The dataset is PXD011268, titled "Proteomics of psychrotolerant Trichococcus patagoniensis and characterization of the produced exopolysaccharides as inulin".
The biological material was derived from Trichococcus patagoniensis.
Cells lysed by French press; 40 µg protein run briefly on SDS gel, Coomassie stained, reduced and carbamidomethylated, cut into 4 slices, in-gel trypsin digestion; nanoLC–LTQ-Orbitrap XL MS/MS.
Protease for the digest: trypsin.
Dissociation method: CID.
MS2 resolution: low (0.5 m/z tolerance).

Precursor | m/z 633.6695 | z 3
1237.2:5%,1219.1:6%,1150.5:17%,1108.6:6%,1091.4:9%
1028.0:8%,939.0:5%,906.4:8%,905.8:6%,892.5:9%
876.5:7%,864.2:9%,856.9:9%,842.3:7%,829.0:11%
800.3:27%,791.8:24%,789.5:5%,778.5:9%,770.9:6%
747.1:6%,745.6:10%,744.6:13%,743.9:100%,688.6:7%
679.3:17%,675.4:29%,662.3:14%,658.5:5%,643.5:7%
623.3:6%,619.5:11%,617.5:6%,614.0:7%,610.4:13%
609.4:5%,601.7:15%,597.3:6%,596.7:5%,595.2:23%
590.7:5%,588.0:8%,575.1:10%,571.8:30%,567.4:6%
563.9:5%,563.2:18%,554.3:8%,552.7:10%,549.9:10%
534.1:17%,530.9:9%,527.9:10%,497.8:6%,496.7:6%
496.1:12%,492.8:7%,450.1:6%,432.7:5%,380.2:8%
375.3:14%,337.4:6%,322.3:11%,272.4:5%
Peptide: DAILHEINEDSVIKFR
Estimated probability: 0.99
Molecular formula: C84H135N23O27
Calculated mass: 1897.9898 Da
Mass error: -1.6 ppm
Share of listed intensity explained: 52%
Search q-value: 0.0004
Source protein: Ribonuclease J (rnj, A0A2T5IRA8)
Location: 117-132
Species: Trichococcus patagoniensis
Annotated peaks:
| m/z | ion |
|---|---|
| 322.3 | y2 |
| 375.3 | y6^2 |
| 432.7 | y7^2 |
| 450.1 | y3 |
| 534.1 | y13^3 |
| 554.3 | y9^2 |
| 563.2 | y4 |
| 571.8 | y14^3 |
| 601.7 | y10-H2O^2 |
| 619.5 | b11^2 |
| 662.3 | y5 |
| 675.4 | y11^2 |
| 679.3 | b6 |
| 743.9 | y12^2 |
| 789.5 | b14^2 |
| 800.3 | y13^2 |
| 856.9 | y14^2 |
| 864.2 | y7 |
| 892.5 | y15^2 |
| 906.4 | b8 |
| 1150.5 | b10 |